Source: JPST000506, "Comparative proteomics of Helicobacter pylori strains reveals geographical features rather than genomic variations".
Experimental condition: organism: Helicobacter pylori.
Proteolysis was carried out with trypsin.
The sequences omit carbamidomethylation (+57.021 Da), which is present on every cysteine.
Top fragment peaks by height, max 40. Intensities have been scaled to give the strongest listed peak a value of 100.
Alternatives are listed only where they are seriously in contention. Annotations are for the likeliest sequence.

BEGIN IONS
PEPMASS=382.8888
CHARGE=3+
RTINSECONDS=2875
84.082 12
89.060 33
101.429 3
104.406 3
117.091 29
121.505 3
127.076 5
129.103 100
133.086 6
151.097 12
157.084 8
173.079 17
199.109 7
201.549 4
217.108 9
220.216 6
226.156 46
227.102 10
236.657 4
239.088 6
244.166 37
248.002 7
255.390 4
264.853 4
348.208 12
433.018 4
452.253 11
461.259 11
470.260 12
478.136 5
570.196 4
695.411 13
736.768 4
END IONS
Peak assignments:
244.166	y2
470.260	y4
695.411	y6
348.208	y6 2+
461.259	y8 2+
226.156	b2
452.253	b4
129.103	y1-H2O
84.082	imm K-NH3
Possible sequences:
1. PKPEPKPEPK, strong
Precursor mass error: +0.1 ppm
Intensity explained: 56%
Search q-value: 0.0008
Protein: Protein TonB (tonB, O25899)
Position in protein: 112-121
Organism: Helicobacter pylori